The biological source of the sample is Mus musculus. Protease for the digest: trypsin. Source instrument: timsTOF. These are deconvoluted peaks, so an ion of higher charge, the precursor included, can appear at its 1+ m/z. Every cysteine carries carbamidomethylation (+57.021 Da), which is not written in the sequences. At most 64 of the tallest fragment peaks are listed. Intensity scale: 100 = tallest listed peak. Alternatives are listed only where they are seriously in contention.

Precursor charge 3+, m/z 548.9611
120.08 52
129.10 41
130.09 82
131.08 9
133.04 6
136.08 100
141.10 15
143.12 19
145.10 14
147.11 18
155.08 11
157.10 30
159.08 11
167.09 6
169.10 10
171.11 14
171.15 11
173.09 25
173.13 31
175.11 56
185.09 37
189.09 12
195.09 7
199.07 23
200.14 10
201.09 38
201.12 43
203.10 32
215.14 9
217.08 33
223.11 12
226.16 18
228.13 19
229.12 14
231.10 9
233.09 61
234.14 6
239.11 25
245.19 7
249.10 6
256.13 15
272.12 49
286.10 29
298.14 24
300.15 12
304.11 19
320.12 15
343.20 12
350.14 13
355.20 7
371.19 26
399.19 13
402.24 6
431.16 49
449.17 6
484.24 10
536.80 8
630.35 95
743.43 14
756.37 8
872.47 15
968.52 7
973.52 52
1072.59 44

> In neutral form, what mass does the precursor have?
Mass (neutral) 1643.861 Da, computed as (m/z − 1.00728) × 3.

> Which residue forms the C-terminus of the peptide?
Lysine, i.e. K.

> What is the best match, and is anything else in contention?
TTAEAVVTEIPKEEK (99%)

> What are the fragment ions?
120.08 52 unknown
129.10 41 y1-H2O
130.09 82 y1-NH3
131.08 9 unknown
133.04 6 unknown
136.08 100 unknown
141.10 15 unknown
143.12 19 unknown
145.10 14 unknown
147.11 18 y1
155.08 11 unknown
157.10 30 unknown
159.08 11 unknown
167.09 6 unknown
169.10 10 unknown
171.11 14 unknown
171.15 11 unknown
173.09 25 unknown
173.13 31 unknown
175.11 56 a2
185.09 37 b2-H2O
189.09 12 unknown
195.09 7 unknown
199.07 23 unknown
200.14 10 unknown
201.09 38 unknown
201.12 43 unknown
203.10 32 b2
215.14 9 unknown
217.08 33 unknown
223.11 12 unknown
226.16 18 unknown
228.13 19 unknown
229.12 14 unknown
231.10 9 unknown
233.09 61 unknown
234.14 6 unknown
239.11 25 unknown
245.19 7 unknown
249.10 6 unknown
256.13 15 b3-H2O
272.12 49 internal AEA
286.10 29 unknown
298.14 24 unknown
300.15 12 internal EAV
304.11 19 unknown
320.12 15 unknown
343.20 12 unknown
350.14 13 unknown
355.20 7 internal PKE
371.19 26 internal AEAV
399.19 13 unknown
402.24 6 unknown
431.16 49 unknown
449.17 6 unknown
484.24 10 internal PKEE
536.80 8 y9^2
630.35 95 y5
743.43 14 y6
756.37 8 unknown
872.47 15 y7
968.52 7 unknown
973.52 52 y8
1072.59 44 y9

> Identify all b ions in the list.
b2.